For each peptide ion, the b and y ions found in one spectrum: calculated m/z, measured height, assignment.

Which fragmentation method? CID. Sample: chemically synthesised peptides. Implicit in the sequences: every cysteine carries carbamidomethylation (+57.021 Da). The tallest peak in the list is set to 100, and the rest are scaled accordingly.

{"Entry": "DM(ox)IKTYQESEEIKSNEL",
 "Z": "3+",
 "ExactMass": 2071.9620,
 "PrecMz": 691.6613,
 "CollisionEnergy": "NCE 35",
 "ions": [[971.441,100,"b16^2"],[590.314,18,"y5"],[742.335,17,"b12^2"],[806.382,14,"b13^2"],[621.271,12,"b10^2"],[832.441,10,"y7"],[906.920,9,"b15^2"],[703.398,9,"y6"],[513.234,7,"b8^2"],[556.750,6,"b9^2"],[1025.461,6,"b8"],[896.418,5,"b7"],[849.898,4,"b14^2"],[961.484,4,"y8"],[605.296,3,"b5"],[504.249,3,"b4"],[462.219,3,"y4"],[1048.516,2,"y9"],[589.283,2,"y10^2"],[849.415,2,"y14^2"],[376.154,2,"b3"],[1112.493,2,"b9"],[524.761,2,"y9^2"],[905.957,2,"y15^2"],[768.360,2,"b6"],[448.713,2,"b7^2"],[263.070,1,"b2"],[1483.662,1,"b12"],[979.475,1,"y16^2"],[734.844,1,"y12^2"],[261.145,1,"y2"],[481.245,1,"y8^2"],[785.368,1,"y13^2"],[375.187,1,"y3"],[1177.558,1,"y10"],[1370.578,1,"b11"],[303.152,1,"b5^2"],[352.203,1,"y6^2"],[1241.535,1,"b10"]]}

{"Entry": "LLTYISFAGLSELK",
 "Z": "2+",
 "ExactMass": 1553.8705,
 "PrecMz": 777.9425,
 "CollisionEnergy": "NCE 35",
 "ions": [[951.515,100,"y9"],[646.377,68,"y6"],[717.414,43,"y7"],[476.261,41,"y9^2"],[476.271,41,"y4"],[1064.599,38,"y10"],[864.483,38,"y8"],[1328.710,27,"y12"],[604.370,23,"b5"],[664.858,19,"y12^2"],[909.508,19,"b8"],[1079.614,17,"b10"],[389.239,17,"y3"],[1227.662,16,"y11"],[491.286,15,"b4"],[1166.646,14,"b11"],[589.356,12,"y5"],[691.403,9,"b6"],[328.223,8,"b3"],[838.471,8,"b7"],[966.529,7,"b9"],[1408.772,7,"b13"],[260.197,6,"y2"],[1295.688,4,"b12"],[227.175,3,"b2"],[721.401,2,"y13^2"],[614.335,2,"y11^2"],[1441.794,1,"y13"],[359.211,1,"y7^2"]]}

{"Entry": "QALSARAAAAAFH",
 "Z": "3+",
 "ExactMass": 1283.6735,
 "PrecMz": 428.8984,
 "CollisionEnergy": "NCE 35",
 "ions": [[486.754,100,"y10^2"],[516.257,54,"y5"],[543.296,42,"y11^2"],[443.238,40,"y9^2"],[407.720,31,"y8^2"],[445.219,27,"y4"],[374.182,14,"y3"],[156.077,14,"y1"],[258.632,11,"y5^2"],[578.815,7,"y12^2"],[587.294,6,"y6"],[303.145,5,"y2"],[200.103,4,"b2"],[223.113,4,"y4^2"],[313.187,4,"b3"],[385.219,3,"b8^2"],[565.309,3,"b12^2"],[658.331,3,"y7"],[294.150,3,"y6^2"],[491.775,2,"b11^2"],[456.257,1,"b10^2"],[400.219,1,"b4"],[329.669,1,"y7^2"],[314.182,1,"b6^2"],[349.701,1,"b7^2"],[420.738,1,"b9^2"],[982.543,1,"b11"],[698.394,1,"b7"],[769.432,1,"b8"],[911.506,1,"b10"],[814.432,1,"y8"],[840.469,1,"b9"]]}

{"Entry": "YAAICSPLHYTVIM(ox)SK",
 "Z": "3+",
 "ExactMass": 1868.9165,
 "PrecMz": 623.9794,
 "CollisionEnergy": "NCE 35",
 "ions": [[818.897,100,"b14^2"],[726.355,46,"y12^2"],[782.897,28,"y13^2"],[853.934,12,"y15^2"],[646.339,8,"y11^2"],[235.108,8,"b2"],[306.145,5,"b3"],[602.823,3,"y10^2"],[419.229,2,"b4"],[694.380,2,"y6"],[588.779,2,"b10^2"],[593.333,2,"y5"],[857.444,2,"y7"],[494.264,1,"y4"],[497.755,1,"y8^2"],[507.247,1,"b9^2"],[994.503,1,"y8"],[688.837,1,"b12^2"],[1013.487,1,"b9"],[554.297,1,"y9^2"],[666.292,1,"b6"],[639.303,1,"b11^2"],[381.180,1,"y3"],[1204.639,1,"y10"],[429.225,1,"y7^2"],[862.413,1,"b15^2"],[234.145,1,"y2"],[1291.672,1,"y11"],[745.379,1,"b13^2"],[1107.587,1,"y9"],[876.428,1,"b8"],[191.094,1,"y3^2"],[347.694,1,"y6^2"],[1176.551,1,"b10"],[297.170,1,"y5^2"],[1451.702,1,"y12"],[1489.751,1,"b13"],[1277.598,1,"b11"],[1376.667,1,"b12"]]}

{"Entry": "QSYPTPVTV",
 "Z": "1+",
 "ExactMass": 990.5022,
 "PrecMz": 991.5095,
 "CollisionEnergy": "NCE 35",
 "ions": [[613.356,100,"y6"],[415.255,41,"y4"],[776.419,37,"y7"],[773.383,27,"b7"],[577.262,13,"b5"],[874.430,11,"b8"],[379.161,4,"b3"],[516.303,3,"y5"],[863.451,1,"y8"],[476.214,1,"b4"],[674.314,1,"b6"],[318.202,1,"y3"]]}

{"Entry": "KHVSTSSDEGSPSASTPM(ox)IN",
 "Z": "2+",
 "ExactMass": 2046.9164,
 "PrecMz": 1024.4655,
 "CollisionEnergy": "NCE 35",
 "ions": [[958.439,100,"b19^2"],[1115.496,61,"b11"],[1558.698,55,"b16"],[490.233,49,"y4"],[933.435,46,"y9"],[1370.618,29,"b14"],[901.897,26,"b18^2"],[842.400,22,"b8"],[971.443,18,"b9"],[1457.650,18,"b15"],[1206.531,9,"y12"],[591.281,9,"y5"],[1299.581,9,"b13"],[1077.488,8,"y11"],[960.418,5,"y19^2"],[1683.701,3,"y17"],[727.373,3,"b7"],[678.313,3,"y6"],[365.230,3,"b3"],[749.350,3,"y7"],[553.309,3,"b5"],[640.341,2,"b6"],[1212.549,2,"b12"],[779.853,2,"b16^2"],[1782.770,2,"y18"],[1321.558,2,"y13"],[1408.590,2,"y14"],[1495.622,2,"y15"],[828.379,2,"b17^2"],[452.262,2,"b4"],[393.180,1,"y3"],[836.382,1,"y8"],[1596.669,1,"y16"],[1028.464,1,"b10"],[685.813,1,"b14^2"],[729.329,1,"b15^2"],[1655.751,1,"b17"],[650.294,1,"b13^2"],[1919.829,1,"y19"],[1802.786,1,"b18"],[558.252,1,"b11^2"]]}

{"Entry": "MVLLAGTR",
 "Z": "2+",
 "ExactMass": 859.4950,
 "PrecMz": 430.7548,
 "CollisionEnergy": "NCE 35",
 "ions": [[630.393,100,"y6"],[231.116,45,"b2"],[404.225,39,"y4"],[333.188,31,"y3"],[517.309,28,"y5"],[344.200,25,"b3"],[528.321,23,"b5"],[457.284,17,"b4"],[315.700,8,"y6^2"],[729.462,6,"y7"],[276.167,2,"y2"],[585.343,2,"b6"],[686.391,1,"b7"],[175.119,1,"y1"],[365.235,1,"y7^2"],[259.158,1,"y5^2"]]}

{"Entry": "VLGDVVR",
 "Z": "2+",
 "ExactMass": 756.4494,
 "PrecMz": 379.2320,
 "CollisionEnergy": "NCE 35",
 "ions": [[545.304,100,"y5"],[213.160,32,"b2"],[658.388,6,"y6"],[373.256,2,"y3"],[488.283,2,"y4"],[329.698,1,"y6^2"],[274.187,1,"y2"],[270.181,1,"b3"],[484.277,1,"b5"],[583.345,1,"b6"],[175.119,1,"y1"],[385.208,1,"b4"]]}